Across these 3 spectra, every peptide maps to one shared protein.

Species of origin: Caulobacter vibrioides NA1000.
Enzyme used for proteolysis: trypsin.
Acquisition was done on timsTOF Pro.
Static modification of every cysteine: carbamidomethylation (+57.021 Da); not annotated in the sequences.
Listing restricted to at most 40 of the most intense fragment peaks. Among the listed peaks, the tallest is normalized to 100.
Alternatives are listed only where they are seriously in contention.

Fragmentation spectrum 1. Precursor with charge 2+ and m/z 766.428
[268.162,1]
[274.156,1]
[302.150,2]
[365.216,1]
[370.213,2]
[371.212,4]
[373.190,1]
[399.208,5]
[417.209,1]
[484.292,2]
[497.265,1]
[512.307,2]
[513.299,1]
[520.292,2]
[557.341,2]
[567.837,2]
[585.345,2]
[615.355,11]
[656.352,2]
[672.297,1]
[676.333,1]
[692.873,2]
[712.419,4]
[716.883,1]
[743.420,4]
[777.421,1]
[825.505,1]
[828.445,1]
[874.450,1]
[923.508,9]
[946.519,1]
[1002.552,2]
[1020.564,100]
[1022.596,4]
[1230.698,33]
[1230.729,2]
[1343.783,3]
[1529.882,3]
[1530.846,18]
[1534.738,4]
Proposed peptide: GMIPLPPAVHIQMK (prob. 0.99)
What each peak is: a3 (274.16) | b3 (302.15) | internal PPAV (365.22) | a4 (371.21) | internal IQM (373.19) | b4 (399.21) | internal PPAVHI (615.36) | y5 (656.35) | b8 (777.42) | y8 (923.51) | y9 (1020.56) | y11 (1230.70) | y12 (1343.78)

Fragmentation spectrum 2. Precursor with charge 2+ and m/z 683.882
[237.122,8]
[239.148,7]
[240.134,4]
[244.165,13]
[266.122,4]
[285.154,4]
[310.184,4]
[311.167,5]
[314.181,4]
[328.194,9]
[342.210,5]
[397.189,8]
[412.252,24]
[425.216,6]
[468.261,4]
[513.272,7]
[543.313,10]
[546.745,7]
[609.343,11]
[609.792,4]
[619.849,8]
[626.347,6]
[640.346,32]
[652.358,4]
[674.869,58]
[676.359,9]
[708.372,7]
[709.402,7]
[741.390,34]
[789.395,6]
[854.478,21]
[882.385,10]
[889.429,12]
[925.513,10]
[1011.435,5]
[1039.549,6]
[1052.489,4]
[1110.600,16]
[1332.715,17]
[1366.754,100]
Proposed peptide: QKANALTPMPAPK (prob. 0.99)
What each peak is: b2-H2O (239.15) | b2-NH3 (240.13) | y2 (244.17) | b3-H2O (310.18) | b3-NH3 (311.17) | internal KAN (314.18) | b3 (328.19) | internal PMPA (397.19) | y4 (412.25) | b4-NH3 (425.22) | b5 (513.27) | b6-NH3 (609.34) | y12++ (619.85) | y6 (640.35) | precursor-H2O++ (674.87) | b7-H2O (709.40) | y7 (741.39) | y8 (854.48) | y9 (925.51) | y10 (1039.55) | y11 (1110.60)

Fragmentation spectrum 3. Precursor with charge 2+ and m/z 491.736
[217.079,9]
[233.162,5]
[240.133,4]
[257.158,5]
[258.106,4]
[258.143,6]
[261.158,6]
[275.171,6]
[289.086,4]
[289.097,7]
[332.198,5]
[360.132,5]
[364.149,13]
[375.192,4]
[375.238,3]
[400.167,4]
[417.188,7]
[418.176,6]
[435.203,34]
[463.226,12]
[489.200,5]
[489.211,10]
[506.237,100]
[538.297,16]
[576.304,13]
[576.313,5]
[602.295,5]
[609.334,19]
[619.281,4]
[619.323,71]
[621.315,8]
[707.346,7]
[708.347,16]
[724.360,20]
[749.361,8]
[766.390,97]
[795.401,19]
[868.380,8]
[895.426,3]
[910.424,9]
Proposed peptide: SEFLACQK (prob. 0.99)
What each peak is: b2 (217.08) | internal FL-CO (233.16) | y2-H2O (257.16) | y2-NH3 (258.14) | internal FL (261.16) | y2 (275.17) | internal CQ (289.10) | internal FLA (332.20) | internal ACQ (360.13) | b3 (364.15) | y6-NH3++ (375.19) | y3-H2O (417.19) | y3-NH3 (418.18) | y3 (435.20) | y4-NH3 (489.21) | y4 (506.24) | y5-NH3 (602.30) | y5 (619.32) | y6-NH3 (749.36) | y6 (766.39) | y7 (895.43)
Further peaks fit a co-eluting peptide: ADADAYLSR (2+), giving b3 (258.11) | y4 (538.30) | y5 (609.33) | y6 (724.36) | y7 (795.40) | y8 (910.42)

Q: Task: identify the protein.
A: Phosphate-binding protein (CCNA_01583, A0A0H3C9T4).

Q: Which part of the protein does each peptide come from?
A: SEFLACQK (90-97), GMIPLPPAVHIQMK (319-332), QKANALTPMPAPK (333-345).

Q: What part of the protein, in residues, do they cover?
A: Coverage = 35/346 residues = 10%.